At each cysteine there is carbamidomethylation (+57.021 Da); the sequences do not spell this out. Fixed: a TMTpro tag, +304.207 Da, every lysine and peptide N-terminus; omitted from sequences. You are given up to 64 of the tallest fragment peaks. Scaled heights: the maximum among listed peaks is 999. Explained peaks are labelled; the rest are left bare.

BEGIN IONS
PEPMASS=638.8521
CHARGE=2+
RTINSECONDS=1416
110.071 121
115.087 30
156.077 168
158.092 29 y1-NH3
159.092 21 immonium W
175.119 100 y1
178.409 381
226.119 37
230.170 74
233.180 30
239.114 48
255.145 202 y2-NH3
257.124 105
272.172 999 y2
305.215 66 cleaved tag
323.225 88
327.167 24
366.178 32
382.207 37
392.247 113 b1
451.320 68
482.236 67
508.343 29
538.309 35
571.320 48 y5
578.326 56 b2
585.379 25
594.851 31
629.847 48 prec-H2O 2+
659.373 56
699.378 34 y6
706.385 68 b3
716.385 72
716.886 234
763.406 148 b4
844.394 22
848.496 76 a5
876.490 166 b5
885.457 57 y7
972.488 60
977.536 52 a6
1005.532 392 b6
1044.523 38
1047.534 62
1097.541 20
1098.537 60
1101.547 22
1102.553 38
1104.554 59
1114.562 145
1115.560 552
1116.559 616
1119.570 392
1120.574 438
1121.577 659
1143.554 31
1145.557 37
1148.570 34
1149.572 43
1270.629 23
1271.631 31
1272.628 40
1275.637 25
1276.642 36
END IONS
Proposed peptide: SWQGLEPR
Est. probability: 99%
Close rivals: none in contention
Modifications: only the fixed ones; Molecular formula: C51[13C]7H90N14[15N]2O16; Calculated monoisotopic mass: 1275.6896 Da; Precursor error: +0.0 ppm; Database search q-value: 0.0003; From protein: 2-(3-amino-3-carboxypropyl)histidine synthase subunit 2 (DPH2, Q9BQC3); Stretches of unproven order: none

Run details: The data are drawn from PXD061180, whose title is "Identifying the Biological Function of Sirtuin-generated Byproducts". Sample species: Homo sapiens. Sample conditions: strain: HCT116; material: cell lysate; extract: soluble fraction after 48-58 °C heat gradient; multiplexed treatments: water control, O-acetyl-ADP-ribose, ADP-ribose, nicotinamide, NAD, AMP (1 mM each). Enzymatic digestion was performed using trypsin. MS instrument: Orbitrap Fusion Lumos | fragmentation: HCD.